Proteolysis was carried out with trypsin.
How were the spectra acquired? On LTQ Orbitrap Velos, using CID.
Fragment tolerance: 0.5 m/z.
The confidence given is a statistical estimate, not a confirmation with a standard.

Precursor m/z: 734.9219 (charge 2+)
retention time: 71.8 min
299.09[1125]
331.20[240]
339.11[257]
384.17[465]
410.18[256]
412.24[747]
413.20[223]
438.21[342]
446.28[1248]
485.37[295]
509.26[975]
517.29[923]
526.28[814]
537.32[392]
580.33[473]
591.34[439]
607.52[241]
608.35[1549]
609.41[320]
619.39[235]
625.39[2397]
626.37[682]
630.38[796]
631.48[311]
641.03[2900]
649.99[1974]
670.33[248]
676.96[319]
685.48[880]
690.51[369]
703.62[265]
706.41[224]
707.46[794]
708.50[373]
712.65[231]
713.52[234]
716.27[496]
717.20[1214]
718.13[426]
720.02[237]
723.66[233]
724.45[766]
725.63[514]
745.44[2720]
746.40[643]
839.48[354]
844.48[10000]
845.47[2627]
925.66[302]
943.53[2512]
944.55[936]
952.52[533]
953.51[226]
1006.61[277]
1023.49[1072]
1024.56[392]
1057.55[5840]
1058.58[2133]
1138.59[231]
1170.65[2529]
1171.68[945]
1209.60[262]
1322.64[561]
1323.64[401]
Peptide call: VAQINVVDLADALK
Estimated confidence: almost certain
Mods: none; Monoisotopic mass: 1467.8297 Da; Share of listed intensity explained: 87%; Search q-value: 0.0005; Measured neutral mass: 1467.829 Da
Peak assignments: 331.20 [y3 +ALK]; 446.28 [y4 +D]; 517.29 [y5 +A]; 630.38 [y6 +L]; 745.44 [y7 +D]; 844.48 [y8 +V]; 943.53 [y9 +V]; 1057.55 [y10 +N]; 1170.65 [y11 +I]; 649.99 [y12²⁺ +Q]; 685.48 [y13²⁺ +A]; 299.09 [b3 +VAQ]; 412.24 [b4 +I]; 526.28 [b5 +N]; 625.39 [b6 +V]; 724.45 [b7 +V]; 839.48 [b8 +D]; 952.52 [b9 +L]; 1023.49 [b10 +A]; 1138.59 [b11 +D]; 1209.60 [b12 +A]; 1322.64 [b13 +L]; 641.03 [y12-H2O²⁺]; 509.26 [b5-NH3]; 608.35 [b6-NH3]; 706.41 [b7-H2O]; 707.46 [b7-NH3]; 1006.61 [b10-NH3]; 384.17 [a4]; 413.20 [b4 iso1]; 609.41 [b6-NH3 iso1]; 626.37 [b6 iso1]; 631.48 [y6 iso1]; 708.50 [b7-NH3 iso1]; 746.40 [y7 iso1]; 845.47 [y8 iso1]; 944.55 [y9 iso1]; 953.51 [b9 iso1]; 1024.56 [b10 iso1]; 1058.58 [y10 iso1]; 1171.68 [y11 iso1]; 1323.64 [b13 iso1]